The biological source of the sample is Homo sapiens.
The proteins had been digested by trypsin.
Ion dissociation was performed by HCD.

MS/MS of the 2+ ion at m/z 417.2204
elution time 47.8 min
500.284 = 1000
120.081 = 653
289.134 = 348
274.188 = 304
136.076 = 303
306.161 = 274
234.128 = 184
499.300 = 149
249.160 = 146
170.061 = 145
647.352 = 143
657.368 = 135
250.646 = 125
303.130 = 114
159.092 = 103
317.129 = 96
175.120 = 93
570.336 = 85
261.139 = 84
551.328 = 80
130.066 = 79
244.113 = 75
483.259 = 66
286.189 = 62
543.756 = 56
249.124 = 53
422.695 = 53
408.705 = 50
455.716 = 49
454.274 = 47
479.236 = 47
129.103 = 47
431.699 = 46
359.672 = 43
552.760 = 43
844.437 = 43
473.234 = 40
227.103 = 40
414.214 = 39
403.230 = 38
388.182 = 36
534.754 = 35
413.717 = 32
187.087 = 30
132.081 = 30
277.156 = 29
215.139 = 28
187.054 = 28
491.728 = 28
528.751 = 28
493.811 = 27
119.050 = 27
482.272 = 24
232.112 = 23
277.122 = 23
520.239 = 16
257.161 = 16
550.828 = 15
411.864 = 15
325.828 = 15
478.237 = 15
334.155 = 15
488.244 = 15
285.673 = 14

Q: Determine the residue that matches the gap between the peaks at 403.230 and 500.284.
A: With a residue mass of 97.053, proline (P) matches the gap of 97.054.

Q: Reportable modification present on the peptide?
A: Modifications to report: none.

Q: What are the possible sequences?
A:
1. WFPEVR (prob. 0.99)

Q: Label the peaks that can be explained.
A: 120.08 = Imm-F | 159.09 = Imm-W | 175.12 = y1 | 227.10 = internal PE | 250.65 = y4++ | 257.16 = y2-NH3 | 274.19 = y2 | 306.16 = a2 | 334.16 = b2 | 403.23 = y3 | 408.71 = prec-NH3++ | 482.27 = y4-H2O | 483.26 = y4-NH3 | 500.28 = y4 | 647.35 = y5

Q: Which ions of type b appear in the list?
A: b2.

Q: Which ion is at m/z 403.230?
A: m/z 403.230 is identified as y3, representing the last 3 residues (EVR), charge 1+.

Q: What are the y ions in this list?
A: y1, y2, y3, y4 and y5.

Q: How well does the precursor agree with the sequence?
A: Computed m/z 417.2189, giving +3.7 ppm error.